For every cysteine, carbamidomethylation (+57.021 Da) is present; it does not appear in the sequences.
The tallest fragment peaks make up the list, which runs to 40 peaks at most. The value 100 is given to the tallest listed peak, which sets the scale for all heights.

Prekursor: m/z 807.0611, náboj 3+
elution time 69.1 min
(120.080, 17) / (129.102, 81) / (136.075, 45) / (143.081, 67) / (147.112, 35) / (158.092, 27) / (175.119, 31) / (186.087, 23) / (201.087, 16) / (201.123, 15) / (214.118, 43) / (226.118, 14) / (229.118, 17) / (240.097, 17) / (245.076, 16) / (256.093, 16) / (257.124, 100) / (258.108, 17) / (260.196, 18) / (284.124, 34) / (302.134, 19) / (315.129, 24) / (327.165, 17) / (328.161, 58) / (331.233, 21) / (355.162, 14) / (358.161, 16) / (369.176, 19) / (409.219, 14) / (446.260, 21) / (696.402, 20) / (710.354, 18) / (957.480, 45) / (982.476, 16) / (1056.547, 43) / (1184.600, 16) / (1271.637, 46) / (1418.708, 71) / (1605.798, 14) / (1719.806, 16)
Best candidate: [Carbamyl]-VNAEGSVDSVFSQVCTHLDALK
Reliability: 0.99
Modifications: carbamylation on the N-terminus
Calculated mass: 2418.1485 Da
Mass error: +5.3 ppm
Share of listed intensity explained: 74%
Protein: Adenylate kinase isoenzyme 1 (AK1, P00568)
Location: 173-194
Species: Homo sapiens
Neutral mass: 2418.161 Da
Stretches of unproven order: E4-V10, C15-T16, H17-L18
Assigned peaks:
120.080 immonium F
129.102 y_1-18
143.081 b_1
147.112 y_1
158.092 int NA-28
186.087 int NA
201.087 int AE
201.123 int LD-28
229.118 int LD
240.097 b_2-17
257.124 b_2
258.108 int AEG
260.196 y_2
284.124 int SVD-18
302.134 int SVD
315.129 int NAE
328.161 b_3
331.233 y_3
446.260 y_4
696.402 y_6
957.480 y_8
1056.547 y_9
1184.600 y_10
1271.637 y_11
1418.708 y_12

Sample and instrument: This one is from Homo sapiens. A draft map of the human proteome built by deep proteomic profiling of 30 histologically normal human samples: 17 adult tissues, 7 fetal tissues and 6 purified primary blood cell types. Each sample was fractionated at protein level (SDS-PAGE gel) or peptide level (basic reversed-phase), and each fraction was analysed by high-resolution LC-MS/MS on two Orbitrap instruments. Proteins were subjected to digestion with trypsin. Note that fragmentation was by HCD.